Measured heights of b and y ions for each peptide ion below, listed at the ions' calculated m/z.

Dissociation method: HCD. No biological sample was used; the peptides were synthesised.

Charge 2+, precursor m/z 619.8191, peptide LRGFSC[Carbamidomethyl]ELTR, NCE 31
- ion at 175.119, 46 "y(1)"
- ion at 270.192, 20 "b(2)"
- ion at 276.167, 7 "y(2)"
- ion at 327.214, 3 "b(3)"
- ion at 389.251, 24 "y(3)"
- ion at 425.697, 8 "b(7)^2"
- ion at 474.282, 3 "b(4)"
- ion at 518.293, 2 "y(4)"
- ion at 532.763, 10 "b(9)^2"
- ion at 561.314, 3 "b(5)"
- ion at 563.277, 16 "y(9)^2"
- ion at 678.324, 9 "y(5)"
- ion at 721.345, 6 "b(6)"
- ion at 765.356, 18 "y(6)"
- ion at 850.388, 45 "b(7)"
- ion at 912.424, 11 "y(7)"
- ion at 963.472, 25 "b(8)"
- ion at 969.446, 100 "y(8)"
- ion at 1064.519, 24 "b(9)"

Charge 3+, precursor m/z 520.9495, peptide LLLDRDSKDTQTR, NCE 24
- ion at 175.119, 1 "y(1)"
- ion at 227.175, 17 "b(2)"
- ion at 253.140, 1 "y(4)^2"
- ion at 276.167, 1 "y(2)"
- ion at 310.654, 1 "y(5)^2"
- ion at 340.259, 1 "b(3)"
- ion at 374.701, 2 "y(6)^2"
- ion at 404.225, 2 "y(3)"
- ion at 407.227, 1 "b(7)^2"
- ion at 418.217, 75 "y(7)^2"
- ion at 455.286, 3 "b(4)"
- ion at 471.274, 3 "b(8)^2"
- ion at 505.273, 9 "y(4)"
- ion at 528.788, 7 "b(9)^2"
- ion at 553.781, 11 "y(9)^2"
- ion at 579.312, 1 "b(10)^2"
- ion at 611.295, 11 "y(10)^2"
- ion at 620.300, 17 "y(5)"
- ion at 643.341, 1 "b(11)^2"
- ion at 667.837, 100 "y(11)^2"
- ion at 693.865, 1 "b(12)^2"
- ion at 724.379, 23 "y(12)^2"
- ion at 726.414, 35 "b(6)"
- ion at 748.395, 1 "y(6)"
- ion at 813.446, 3 "b(7)"
- ion at 941.541, 1 "b(8)"

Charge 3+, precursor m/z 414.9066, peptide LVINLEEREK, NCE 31
- ion at 147.113, 7 "y(1)"
- ion at 213.160, 43 "b(2)"
- ion at 276.155, 2 "y(2)"
- ion at 281.153, 1 "y(4)^2"
- ion at 326.244, 1 "b(3)"
- ion at 345.674, 2 "y(5)^2"
- ion at 402.217, 19 "y(6)^2"
- ion at 432.257, 14 "y(3)"
- ion at 440.287, 2 "b(4)"
- ion at 459.238, 56 "y(7)^2"
- ion at 515.780, 70 "y(8)^2"
- ion at 561.299, 47 "y(4)"
- ion at 565.314, 20 "y(9)^2"
- ion at 690.342, 78 "y(5)"
- ion at 803.426, 85 "y(6)"
- ion at 917.469, 100 "y(7)"
- ion at 1030.553, 4 "y(8)"